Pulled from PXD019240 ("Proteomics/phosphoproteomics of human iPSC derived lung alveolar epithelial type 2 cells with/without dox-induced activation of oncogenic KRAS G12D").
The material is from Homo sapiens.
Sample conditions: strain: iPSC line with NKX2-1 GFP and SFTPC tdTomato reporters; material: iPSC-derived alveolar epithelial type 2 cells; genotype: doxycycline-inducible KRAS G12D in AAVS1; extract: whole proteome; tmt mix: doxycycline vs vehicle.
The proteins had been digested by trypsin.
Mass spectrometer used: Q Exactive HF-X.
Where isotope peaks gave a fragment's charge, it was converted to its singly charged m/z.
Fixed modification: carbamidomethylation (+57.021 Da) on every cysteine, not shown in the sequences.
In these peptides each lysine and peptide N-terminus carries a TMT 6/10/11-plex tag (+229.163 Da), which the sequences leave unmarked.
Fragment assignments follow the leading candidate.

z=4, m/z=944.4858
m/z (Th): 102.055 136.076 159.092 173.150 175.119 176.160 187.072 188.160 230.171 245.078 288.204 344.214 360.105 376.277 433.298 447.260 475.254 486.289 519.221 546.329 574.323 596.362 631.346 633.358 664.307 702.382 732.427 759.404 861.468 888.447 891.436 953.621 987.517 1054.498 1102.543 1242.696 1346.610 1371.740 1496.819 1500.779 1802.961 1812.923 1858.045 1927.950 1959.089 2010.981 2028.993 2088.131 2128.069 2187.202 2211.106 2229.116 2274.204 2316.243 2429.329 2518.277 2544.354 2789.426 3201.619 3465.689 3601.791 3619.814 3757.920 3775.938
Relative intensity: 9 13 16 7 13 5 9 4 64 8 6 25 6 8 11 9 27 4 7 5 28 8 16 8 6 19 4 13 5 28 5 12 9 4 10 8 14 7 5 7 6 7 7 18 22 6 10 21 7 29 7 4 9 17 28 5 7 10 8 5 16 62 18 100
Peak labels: 376.277 y1, 433.298 y2, 596.362 y3, 953.621 y4, 1242.696 y6, 1371.740 y7, 1500.779 y8, 1858.045 y9, 1959.089 y10, 2088.131 y11, 2187.202 y12, 2316.243 y13, 2429.329 y14, 2544.354 y15, 3201.619 y22, 344.214 b1, 475.254 b2, 574.323 b3, 631.346 b4, 702.382 b5, 759.404 b6, 888.447 b7, 987.517 b8, 1102.543 b9, 1346.610 b11, 447.260 a2, 546.329 a3, 187.072 internal GE, 245.078 internal DE, 360.105 internal DED, 102.055 immonium E, 136.076 immonium Y, 230.171 whole tag
Top hit: NMVGAGEVDEDLEVETKEECEKYGK
Reliability: 0.99
Modified residues: only the fixed ones
Chemical formula: C150[13C]16H268N34[15N]4O56S2
Monoisotopic mass: 3773.9151 Da
Mass error: -0.3 ppm
Explained intensity: 57%
Bond coverage: 23 of 24
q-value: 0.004
Taxon: Homo sapiens
Neutral mass: 3773.914 Da